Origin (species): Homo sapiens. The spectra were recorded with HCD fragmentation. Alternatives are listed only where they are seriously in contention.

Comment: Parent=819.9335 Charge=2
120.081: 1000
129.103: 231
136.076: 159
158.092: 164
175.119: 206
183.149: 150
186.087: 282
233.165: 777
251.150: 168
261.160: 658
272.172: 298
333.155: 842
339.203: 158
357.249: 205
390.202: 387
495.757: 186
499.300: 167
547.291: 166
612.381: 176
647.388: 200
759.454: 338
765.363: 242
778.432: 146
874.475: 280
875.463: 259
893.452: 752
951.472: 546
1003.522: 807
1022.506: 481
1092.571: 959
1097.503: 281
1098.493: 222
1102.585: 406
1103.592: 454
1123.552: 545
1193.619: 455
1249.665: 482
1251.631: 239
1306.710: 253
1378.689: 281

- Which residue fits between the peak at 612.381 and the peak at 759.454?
  The difference is 147.073, which corresponds to phenylalanine (F), residue mass 147.068.

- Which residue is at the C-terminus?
  Arginine, R.

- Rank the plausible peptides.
  FLEFVEDFIQVPR [0.99]

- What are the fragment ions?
  * 120.081 = immonium F
* 158.092 = y1-NH3
* 175.119 = y1
* 233.165 = a2
* 261.160 = b2
* 272.172 = y2
* 390.202 = b3
* 499.300 = y4
* 612.381 = y5
* 759.454 = y6
* 874.475 = y7
* 1003.522 = y8
* 1102.585 = y9
* 1103.592 = y9 iso1
* 1249.665 = y10
* 1378.689 = y11

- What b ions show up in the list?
  b2 and b3.

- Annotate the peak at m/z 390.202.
  m/z 390.202: b3, the first 3 residues (FLE), charge 1+.

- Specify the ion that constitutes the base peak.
  The ion immonium F accounts for m/z 120.081: the immonium ion of phenylalanine.